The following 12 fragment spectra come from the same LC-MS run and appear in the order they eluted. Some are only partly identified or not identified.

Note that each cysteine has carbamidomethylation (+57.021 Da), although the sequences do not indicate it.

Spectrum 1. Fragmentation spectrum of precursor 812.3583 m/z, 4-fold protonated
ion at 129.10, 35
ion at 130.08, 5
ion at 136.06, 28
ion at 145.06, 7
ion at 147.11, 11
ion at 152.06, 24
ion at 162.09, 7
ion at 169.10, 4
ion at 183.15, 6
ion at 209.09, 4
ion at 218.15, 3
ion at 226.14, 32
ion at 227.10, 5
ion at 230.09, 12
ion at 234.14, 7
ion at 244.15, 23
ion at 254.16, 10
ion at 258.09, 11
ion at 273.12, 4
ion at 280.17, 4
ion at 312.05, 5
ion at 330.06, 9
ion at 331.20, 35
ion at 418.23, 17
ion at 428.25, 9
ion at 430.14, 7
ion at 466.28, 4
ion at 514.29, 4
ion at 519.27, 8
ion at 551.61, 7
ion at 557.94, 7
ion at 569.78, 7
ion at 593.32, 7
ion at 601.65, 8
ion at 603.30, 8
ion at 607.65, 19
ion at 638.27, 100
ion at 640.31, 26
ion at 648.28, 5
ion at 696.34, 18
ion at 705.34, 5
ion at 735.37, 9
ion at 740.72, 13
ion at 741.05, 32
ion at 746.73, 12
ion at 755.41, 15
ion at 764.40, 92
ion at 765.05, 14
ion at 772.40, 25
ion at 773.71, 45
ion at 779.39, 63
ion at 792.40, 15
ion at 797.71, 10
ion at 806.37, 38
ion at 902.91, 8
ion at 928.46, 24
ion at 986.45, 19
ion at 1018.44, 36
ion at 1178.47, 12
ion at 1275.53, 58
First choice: KDPAFGGKHEAPSS(ph)PISGQPCGDDQNASPSK (prob. 60%); else KDPAFGGKHEAPS(ph)SPISGQPCGDDQNASPSK (prob. 15%); else KDPAFGGKHEAPSSPIS(ph)GQPCGDDQNASPSK (prob. 15%)
Positional isomers that this scan does not fully resolve.
Neutral mass: 3245.404 Da
Annotation for the leading candidate:
y1-H2O: 129.10
y1: 147.11
b3-H2O++: 162.09
b2-NH3: 227.10
y2: 234.14
internal SGQ: 273.12
y3: 331.20
y4: 418.23
internal PCGD: 430.14
b11++: 569.78
y6: 603.30
y12++: 638.27
b14-H3PO4++: 696.34
b19++: 986.45
y10: 1018.44
y11: 1178.47
y12: 1275.53

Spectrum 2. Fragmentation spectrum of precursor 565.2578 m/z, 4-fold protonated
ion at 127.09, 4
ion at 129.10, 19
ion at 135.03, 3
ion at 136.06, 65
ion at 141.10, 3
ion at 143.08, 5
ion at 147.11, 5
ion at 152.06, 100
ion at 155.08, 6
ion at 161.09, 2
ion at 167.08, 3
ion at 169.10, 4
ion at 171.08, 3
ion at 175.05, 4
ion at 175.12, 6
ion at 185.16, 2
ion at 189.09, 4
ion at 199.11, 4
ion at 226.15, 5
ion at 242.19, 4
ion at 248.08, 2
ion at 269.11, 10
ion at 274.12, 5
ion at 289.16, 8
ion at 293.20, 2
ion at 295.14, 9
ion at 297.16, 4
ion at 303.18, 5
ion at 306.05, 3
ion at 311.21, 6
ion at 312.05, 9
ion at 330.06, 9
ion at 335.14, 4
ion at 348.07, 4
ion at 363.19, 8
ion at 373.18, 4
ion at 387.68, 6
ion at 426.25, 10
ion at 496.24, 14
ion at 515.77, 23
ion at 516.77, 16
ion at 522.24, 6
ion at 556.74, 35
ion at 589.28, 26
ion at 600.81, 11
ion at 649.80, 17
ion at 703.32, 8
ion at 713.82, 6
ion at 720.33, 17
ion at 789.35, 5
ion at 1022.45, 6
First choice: RSS(ph)LPLDHGSPAQENPESEK (prob. 35%); else RSSLPLDHGS(ph)PAQENPESEK (prob. 30%); else RS(ph)SLPLDHGSPAQENPESEK (prob. 20%)
Positional isomers that this scan does not fully resolve.
Neutral mass: 2257.002 Da
Annotation for the leading candidate:
y1-H2O: 129.10
y1: 147.11
y5++: 295.14
internal PAQ: 297.16
y3: 363.19
b4-H3PO4: 426.25
b10-H3PO4++: 516.77
b9++: 522.24
b10-H2O++: 556.74
y5: 589.28
b12-H3PO4++: 600.81
b12++: 649.80
y6: 703.32
b13++: 713.82

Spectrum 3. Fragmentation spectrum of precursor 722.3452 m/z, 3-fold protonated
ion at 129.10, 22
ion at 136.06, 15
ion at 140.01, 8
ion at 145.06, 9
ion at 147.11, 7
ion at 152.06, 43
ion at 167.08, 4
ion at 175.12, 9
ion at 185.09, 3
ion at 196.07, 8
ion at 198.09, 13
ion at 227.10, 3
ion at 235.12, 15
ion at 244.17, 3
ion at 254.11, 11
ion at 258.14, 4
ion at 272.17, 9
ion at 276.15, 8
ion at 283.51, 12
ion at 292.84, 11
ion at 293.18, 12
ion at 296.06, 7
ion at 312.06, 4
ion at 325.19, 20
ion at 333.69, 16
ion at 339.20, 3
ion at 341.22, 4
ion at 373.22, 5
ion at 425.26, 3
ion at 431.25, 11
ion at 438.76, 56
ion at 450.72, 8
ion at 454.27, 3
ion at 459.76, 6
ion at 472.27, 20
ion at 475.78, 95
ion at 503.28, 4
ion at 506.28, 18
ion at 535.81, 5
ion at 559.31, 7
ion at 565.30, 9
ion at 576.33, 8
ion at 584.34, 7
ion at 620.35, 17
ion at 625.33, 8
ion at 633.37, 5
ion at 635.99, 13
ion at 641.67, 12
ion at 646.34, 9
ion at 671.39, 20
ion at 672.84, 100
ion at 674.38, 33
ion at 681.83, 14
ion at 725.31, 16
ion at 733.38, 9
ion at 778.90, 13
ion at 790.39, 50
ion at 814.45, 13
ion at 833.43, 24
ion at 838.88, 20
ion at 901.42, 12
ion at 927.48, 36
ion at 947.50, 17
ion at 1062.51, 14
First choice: GSS(ph)PSIRPIQGSQGSSSPVEK (prob. 95%)
Theoretical neutral mass: 2164.0161 Da
Precursor mass error: -1.1 ppm
Neutral mass: 2164.014 Da
Annotation:
y1-H2O: 129.10
b2: 145.06
y1: 147.11
y2-H2O: 258.14
y2: 276.15
b3: 312.06
internal PIQ: 339.20
y9-H2O++: 450.72
y4-H2O: 454.27
y4: 472.27
b10-H3PO4++: 503.28
y5: 559.31
y6: 646.34
y7: 733.38
y15++: 778.90
y8: 790.39
b17-NH3++: 838.88
y9-NH3: 901.42
y18++: 927.48
y11: 1062.51

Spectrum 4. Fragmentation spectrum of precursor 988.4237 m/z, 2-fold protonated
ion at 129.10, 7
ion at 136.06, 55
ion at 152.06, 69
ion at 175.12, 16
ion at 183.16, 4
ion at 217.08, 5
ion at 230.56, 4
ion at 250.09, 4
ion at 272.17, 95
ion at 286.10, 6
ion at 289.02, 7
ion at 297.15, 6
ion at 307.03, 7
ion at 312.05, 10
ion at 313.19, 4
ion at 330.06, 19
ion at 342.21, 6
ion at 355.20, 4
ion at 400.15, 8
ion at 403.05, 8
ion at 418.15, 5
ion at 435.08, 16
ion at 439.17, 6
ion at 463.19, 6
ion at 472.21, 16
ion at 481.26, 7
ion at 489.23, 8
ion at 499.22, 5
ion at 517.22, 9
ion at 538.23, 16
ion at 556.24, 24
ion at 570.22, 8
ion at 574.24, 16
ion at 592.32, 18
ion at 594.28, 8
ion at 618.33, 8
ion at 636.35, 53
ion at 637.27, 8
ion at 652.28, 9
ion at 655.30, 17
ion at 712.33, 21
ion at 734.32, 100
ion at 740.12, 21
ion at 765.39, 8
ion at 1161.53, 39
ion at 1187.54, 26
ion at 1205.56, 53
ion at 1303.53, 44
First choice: SSEGGVGVGPGGGDEPPTS(ph)PR (prob. 98%)
Theoretical neutral mass: 1974.8320 Da
Precursor mass error: +0.4 ppm
Neutral mass: 1974.833 Da
Annotation:
y1: 175.12
internal SE: 217.08
y2: 272.17
b3-H2O: 286.10
b5-H2O: 400.15
b5: 418.15
y3: 439.17
a6: 489.23
b6: 517.22
b7-H2O: 556.24
b7: 574.24
y6-H3PO4: 636.35
y5: 637.27
y13++: 652.28
b8-H2O: 655.30
b9-H2O: 712.33
y6: 734.32
y7-H3PO4: 765.39
y13-H3PO4: 1205.56
y13: 1303.53

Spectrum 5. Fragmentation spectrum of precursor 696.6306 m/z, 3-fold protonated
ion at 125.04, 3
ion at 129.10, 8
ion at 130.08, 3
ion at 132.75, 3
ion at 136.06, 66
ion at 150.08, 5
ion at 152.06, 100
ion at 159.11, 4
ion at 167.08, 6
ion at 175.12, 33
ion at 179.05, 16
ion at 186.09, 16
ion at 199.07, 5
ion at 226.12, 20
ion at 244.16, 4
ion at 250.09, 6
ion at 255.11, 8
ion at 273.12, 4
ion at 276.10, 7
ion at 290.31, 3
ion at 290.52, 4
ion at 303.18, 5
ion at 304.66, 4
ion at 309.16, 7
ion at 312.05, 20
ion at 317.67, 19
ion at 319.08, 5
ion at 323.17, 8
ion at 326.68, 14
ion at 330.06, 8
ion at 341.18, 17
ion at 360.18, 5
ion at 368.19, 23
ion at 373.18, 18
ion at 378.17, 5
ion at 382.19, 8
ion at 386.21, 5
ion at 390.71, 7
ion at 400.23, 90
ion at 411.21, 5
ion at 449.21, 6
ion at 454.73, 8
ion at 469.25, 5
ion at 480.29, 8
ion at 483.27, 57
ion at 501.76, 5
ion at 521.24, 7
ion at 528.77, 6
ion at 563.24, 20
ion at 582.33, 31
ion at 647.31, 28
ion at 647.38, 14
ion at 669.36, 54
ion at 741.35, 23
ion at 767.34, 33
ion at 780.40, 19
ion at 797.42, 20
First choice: QGSITS(ph)PQANEQSVT(ph)PQR (prob. 85%); else QGSIT(ph)SPQANEQSVT(ph)PQR (prob. 10%)
Positional isomers that this scan does not fully resolve.
Theoretical neutral mass: 2086.8722 Da
Precursor mass error: -1.1 ppm
Neutral mass: 2086.870 Da
Annotation for the leading candidate:
y1: 175.12
b2: 186.09
internal PQ: 226.12
b3-H2O: 255.11
b3: 273.12
y2: 303.18
b4-H2O: 368.19
b4: 386.21
y3: 400.23
b5-H2O: 469.25
y4-H3PO4: 483.27
y4-H2O: 563.24
y5-H3PO4: 582.33
y6-H3PO4: 669.36
y6: 767.34
y7-H3PO4: 797.42

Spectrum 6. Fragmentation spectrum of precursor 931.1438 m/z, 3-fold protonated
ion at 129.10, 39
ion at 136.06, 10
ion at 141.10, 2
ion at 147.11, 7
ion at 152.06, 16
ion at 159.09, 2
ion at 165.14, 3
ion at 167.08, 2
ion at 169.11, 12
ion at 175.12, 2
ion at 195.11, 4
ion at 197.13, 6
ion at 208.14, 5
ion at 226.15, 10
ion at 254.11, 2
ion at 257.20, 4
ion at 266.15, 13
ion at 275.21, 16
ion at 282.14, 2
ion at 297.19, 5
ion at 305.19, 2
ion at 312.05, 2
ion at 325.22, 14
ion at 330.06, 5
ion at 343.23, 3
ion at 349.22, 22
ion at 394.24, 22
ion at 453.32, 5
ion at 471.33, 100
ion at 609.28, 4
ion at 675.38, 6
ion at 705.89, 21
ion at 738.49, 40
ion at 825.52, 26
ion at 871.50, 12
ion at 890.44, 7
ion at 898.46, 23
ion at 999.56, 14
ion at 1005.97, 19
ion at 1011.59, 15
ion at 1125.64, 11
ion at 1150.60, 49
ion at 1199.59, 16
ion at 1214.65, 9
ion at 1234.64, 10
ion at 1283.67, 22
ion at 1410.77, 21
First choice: KPPAPPSPVQSQS(ph)PSTNWSPAVPVKK (prob. 95%)
Theoretical neutral mass: 2790.4106 Da
Precursor mass error: -0.4 ppm
Neutral mass: 2790.410 Da
Annotation:
y1-H2O: 129.10
y1: 147.11
W immonium: 159.09
internal PP: 195.11
internal PV: 197.13
b2-H2O: 208.14
b2: 226.15
y2-H2O: 257.20
internal PPA: 266.15
y2: 275.21
internal PPS: 282.14
b3-H2O: 305.19
internal PVK: 325.22
b4: 394.24
y4-H2O: 453.32
y4: 471.33
b7: 675.38
y13++: 705.89
y7: 738.49
y8: 825.52
b9: 871.50
b10: 999.56
y9: 1011.59
y10: 1125.64
y22-H3PO4++: 1150.60
y22++: 1199.59
b12: 1214.65
y24-H3PO4++: 1234.64
b13-H3PO4: 1283.67
y13: 1410.77

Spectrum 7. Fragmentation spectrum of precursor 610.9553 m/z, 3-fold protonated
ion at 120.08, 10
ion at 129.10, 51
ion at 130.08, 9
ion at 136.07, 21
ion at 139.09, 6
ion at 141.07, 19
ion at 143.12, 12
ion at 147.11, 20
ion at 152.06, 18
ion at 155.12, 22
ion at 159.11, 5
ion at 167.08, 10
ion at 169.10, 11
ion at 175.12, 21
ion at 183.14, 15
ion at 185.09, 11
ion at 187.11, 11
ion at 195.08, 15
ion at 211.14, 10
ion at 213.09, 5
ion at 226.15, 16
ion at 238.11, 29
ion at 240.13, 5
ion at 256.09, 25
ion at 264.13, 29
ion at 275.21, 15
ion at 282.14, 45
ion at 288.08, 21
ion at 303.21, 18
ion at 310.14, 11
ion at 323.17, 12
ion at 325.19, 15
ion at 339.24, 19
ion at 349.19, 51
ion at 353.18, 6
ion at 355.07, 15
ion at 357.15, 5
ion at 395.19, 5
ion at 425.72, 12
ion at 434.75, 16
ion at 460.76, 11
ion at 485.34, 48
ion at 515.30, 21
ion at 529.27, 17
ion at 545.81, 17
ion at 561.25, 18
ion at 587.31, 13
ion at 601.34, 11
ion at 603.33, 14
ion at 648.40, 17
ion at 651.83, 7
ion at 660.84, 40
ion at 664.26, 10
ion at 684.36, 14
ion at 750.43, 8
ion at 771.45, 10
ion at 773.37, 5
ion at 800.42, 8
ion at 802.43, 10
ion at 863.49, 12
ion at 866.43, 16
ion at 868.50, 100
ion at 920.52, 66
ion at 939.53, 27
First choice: ETS(ph)IDDGLGSQYPLKK (prob. 50%); else ET(ph)SIDDGLGSQYPLKK (prob. 45%)
Positional isomers that this scan does not fully resolve.
Neutral mass: 1829.844 Da
Annotation for the leading candidate:
y1-H2O: 129.10
Y immonium: 136.07
y1: 147.11
b2-H2O: 213.09
y2: 275.21
internal DDG: 288.08
internal PLK: 339.24
y8++: 460.76
y4: 485.34
y10++: 545.81
y11++: 603.33
y5: 648.40
y12-H2O++: 651.83
y12++: 660.84
y7: 863.49
y8: 920.52

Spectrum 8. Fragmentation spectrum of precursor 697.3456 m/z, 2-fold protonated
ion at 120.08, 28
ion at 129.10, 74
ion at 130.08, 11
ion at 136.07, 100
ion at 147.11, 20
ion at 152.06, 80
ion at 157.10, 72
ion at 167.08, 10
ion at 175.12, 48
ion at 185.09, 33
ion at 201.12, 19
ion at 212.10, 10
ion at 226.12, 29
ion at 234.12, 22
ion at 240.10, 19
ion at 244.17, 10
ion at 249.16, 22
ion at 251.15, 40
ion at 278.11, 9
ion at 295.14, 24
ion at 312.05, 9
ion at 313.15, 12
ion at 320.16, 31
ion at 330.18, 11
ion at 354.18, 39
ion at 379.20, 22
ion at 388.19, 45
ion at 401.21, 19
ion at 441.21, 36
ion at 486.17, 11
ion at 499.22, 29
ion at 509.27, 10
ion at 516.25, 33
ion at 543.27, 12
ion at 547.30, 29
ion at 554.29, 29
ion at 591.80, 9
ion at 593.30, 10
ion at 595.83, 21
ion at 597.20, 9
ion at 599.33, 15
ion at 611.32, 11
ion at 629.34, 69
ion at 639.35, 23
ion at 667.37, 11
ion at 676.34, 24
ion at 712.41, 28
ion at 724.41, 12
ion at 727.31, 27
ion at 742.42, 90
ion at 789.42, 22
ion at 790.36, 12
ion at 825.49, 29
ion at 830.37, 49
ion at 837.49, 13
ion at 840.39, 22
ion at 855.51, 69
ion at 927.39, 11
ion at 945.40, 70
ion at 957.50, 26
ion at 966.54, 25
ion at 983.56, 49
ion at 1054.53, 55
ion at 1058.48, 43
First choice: SPQQLLLQGSS(ph)R (prob. 55%); else SPQQLLLQGS(ph)SR (prob. 40%)
Positional isomers that this scan does not fully resolve.
Neutral mass: 1392.677 Da
Annotation for the leading candidate:
a2: 157.10
b2-H2O: 167.08
y1: 175.12
b2: 185.09
b3-H2O: 295.14
b3: 313.15
internal PQQ: 354.18
y4-H3PO4: 388.19
b4: 441.21
y4: 486.17
y5-H3PO4: 516.25
b5: 554.29
y5-NH3: 597.20
y6-H3PO4: 629.34
b6: 667.37
y6: 727.31
y7-H3PO4: 742.42
y7: 840.39
y8-H3PO4: 855.51
y9-H3PO4: 983.56

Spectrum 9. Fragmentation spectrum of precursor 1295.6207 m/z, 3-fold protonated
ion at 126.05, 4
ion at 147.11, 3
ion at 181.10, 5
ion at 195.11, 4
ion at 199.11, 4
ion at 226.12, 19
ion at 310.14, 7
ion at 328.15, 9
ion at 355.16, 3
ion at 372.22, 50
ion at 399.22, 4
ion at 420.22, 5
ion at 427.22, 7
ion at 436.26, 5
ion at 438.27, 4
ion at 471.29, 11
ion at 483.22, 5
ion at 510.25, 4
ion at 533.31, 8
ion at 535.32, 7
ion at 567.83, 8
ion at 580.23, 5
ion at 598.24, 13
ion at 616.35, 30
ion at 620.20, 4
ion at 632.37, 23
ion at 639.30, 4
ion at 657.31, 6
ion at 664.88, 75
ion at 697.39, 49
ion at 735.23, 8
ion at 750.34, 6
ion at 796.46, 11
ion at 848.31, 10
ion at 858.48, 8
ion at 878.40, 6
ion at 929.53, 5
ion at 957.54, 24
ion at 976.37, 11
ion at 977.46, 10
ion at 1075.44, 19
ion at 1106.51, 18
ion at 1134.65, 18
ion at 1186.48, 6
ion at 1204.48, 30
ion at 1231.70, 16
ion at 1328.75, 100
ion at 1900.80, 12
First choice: SHS(ph)LDDLQVEPGAEQDVPTEVTEPPPQIVPEVPQK (prob. 60%); else S(ph)HSLDDLQVEPGAEQDVPTEVTEPPPQIVPEVPQK (prob. 30%)
Positional isomers that this scan does not fully resolve.
Neutral mass: 3883.840 Da
Annotation for the leading candidate:
y1: 147.11
internal PT-H2O: 181.10
internal PP: 195.11
internal PT: 199.11
internal PQ: 226.12
internal PTE-H2O: 310.14
internal PTE: 328.15
internal EPGA: 355.16
y3: 372.22
internal PPPQ: 420.22
internal VPTE: 427.22
internal PPQI: 436.26
internal PQIV: 438.27
y4: 471.29
internal PGAEQ: 483.22
internal PPPQI: 533.31
internal PPQIV: 535.32
y10++: 567.83
internal PGAEQD: 598.24
y11++: 616.35
b5: 620.20
internal PPPQIV: 632.37
internal PTEVTE: 657.31
y12++: 664.88
y6: 697.39
b6: 735.23
b7-H3PO4: 750.34
y7: 796.46
b7: 848.31
b8-H3PO4: 878.40
b8: 976.37
b9-H3PO4: 977.46
b9: 1075.44
b10-H3PO4: 1106.51
y10: 1134.65
b10-H2O: 1186.48
b10: 1204.48
y11: 1231.70
y12: 1328.75
b17: 1900.80

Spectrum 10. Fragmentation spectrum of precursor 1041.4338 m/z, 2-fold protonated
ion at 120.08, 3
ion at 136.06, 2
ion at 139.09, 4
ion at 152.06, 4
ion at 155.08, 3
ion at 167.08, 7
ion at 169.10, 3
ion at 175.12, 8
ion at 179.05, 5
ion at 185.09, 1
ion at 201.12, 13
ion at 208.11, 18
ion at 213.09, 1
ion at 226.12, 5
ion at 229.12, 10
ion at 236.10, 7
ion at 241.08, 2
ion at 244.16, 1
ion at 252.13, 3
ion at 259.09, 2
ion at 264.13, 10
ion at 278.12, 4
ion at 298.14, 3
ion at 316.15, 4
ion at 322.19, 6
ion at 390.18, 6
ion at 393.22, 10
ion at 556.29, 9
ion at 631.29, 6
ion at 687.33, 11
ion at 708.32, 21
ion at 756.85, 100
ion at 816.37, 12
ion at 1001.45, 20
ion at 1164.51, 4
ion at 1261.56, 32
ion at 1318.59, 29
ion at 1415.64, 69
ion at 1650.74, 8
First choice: DLSSS(ph)PPGPYGQEMYAFR (prob. 65%); else DLSS(ph)SPPGPYGQEMYAFR (prob. 35%)
Positional isomers that this scan does not fully resolve.
Neutral mass: 2080.853 Da
Annotation for the leading candidate:
F immonium: 120.08
internal PG: 155.08
y1: 175.12
a2: 201.12
b2: 229.12
internal PPG: 252.13
b3-H2O: 298.14
b3: 316.15
y2: 322.19
y3: 393.22
y4: 556.29
y10++: 631.29
y5: 687.33
y12++: 708.32
y13++: 756.85
y6: 816.37
y8: 1001.45
y9: 1164.51
y10: 1261.56
y11: 1318.59
y12: 1415.64

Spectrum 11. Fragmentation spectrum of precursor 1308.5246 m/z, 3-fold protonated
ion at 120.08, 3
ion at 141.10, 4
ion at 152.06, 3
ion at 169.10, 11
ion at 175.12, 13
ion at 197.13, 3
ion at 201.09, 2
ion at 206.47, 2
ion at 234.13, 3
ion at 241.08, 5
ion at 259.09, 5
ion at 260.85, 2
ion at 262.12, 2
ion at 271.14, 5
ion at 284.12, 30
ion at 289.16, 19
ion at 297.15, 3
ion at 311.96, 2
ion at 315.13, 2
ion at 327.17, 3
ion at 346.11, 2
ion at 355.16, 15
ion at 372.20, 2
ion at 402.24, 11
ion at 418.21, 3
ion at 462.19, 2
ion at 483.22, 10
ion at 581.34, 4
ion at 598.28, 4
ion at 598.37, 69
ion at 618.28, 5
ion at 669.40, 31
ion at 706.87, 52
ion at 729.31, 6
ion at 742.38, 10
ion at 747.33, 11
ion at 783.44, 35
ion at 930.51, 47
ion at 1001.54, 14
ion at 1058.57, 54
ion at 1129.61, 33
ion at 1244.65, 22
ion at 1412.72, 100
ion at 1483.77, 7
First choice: GVNFAEEPMQS(ph)DS(ph)EDGEEEEAAPADAGAFNAPVINR (prob. 90%)
Theoretical neutral mass: 3922.5554 Da
Precursor mass error: -0.9 ppm
Neutral mass: 3922.552 Da
Annotation:
F immonium: 120.08
internal AP-CO: 141.10
internal AP: 169.10
y1: 175.12
internal PV: 197.13
internal AE: 201.09
internal NF-CO: 234.13
internal EE-H2O: 241.08
internal EE: 259.09
internal NF: 262.12
b3: 271.14
internal PAD: 284.12
y2: 289.16
internal ADAG: 315.13
internal APAD: 355.16
y3: 402.24
b4: 418.21
internal NFAE: 462.19
internal PADAGA: 483.22
y5-NH3: 581.34
y5: 598.37
b6: 618.28
y6: 669.40
y14++: 706.87
y15++: 742.38
b7: 747.33
y7: 783.44
y8: 930.51
y9: 1001.54
y10: 1058.57
y11: 1129.61
y12: 1244.65
y14: 1412.72
y15: 1483.77

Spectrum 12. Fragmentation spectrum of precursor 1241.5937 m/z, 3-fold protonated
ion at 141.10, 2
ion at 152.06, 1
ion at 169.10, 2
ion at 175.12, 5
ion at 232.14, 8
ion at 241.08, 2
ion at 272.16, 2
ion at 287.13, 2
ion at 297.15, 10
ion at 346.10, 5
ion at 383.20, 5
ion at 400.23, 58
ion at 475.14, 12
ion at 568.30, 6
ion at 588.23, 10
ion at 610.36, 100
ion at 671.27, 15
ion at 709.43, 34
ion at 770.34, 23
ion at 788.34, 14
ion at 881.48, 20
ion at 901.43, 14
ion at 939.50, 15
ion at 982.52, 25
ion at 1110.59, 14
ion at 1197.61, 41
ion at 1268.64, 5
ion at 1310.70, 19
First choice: S(ph)M(ox)EELTVIQCTSQELPAQTGLLSQTGDVPLPAGR (prob. 85%); else anything else (prob. 15%)
Theoretical neutral mass: 3721.7580 Da
Precursor mass error: +0.3 ppm
Neutral mass: 3721.759 Da
Annotation:
internal PA-CO: 141.10
internal PA: 169.10
y1: 175.12
y2: 232.14
internal TGL: 272.16
internal QTG: 287.13
internal PAQ: 297.15
b3-H3PO4: 346.10
y4-NH3: 383.20
y4: 400.23
b4-H3PO4: 475.14
internal PAQTGL: 568.30
b5-H3PO4: 588.23
y6: 610.36
y7: 709.43
b7-H3PO4: 788.34
y9: 881.48
b8-H3PO4: 901.43
y19++: 939.50
y10: 982.52
y11: 1110.59
y12: 1197.61
y13: 1310.70

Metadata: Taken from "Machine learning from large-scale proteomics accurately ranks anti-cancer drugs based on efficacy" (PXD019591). The sample analysed here came from Homo sapiens. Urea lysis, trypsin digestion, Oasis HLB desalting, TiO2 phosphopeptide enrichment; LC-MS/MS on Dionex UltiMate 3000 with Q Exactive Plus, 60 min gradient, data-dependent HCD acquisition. Sample details: material: cancer cell line. For digestion, trypsin was used. Spectra from Q Exactive Plus.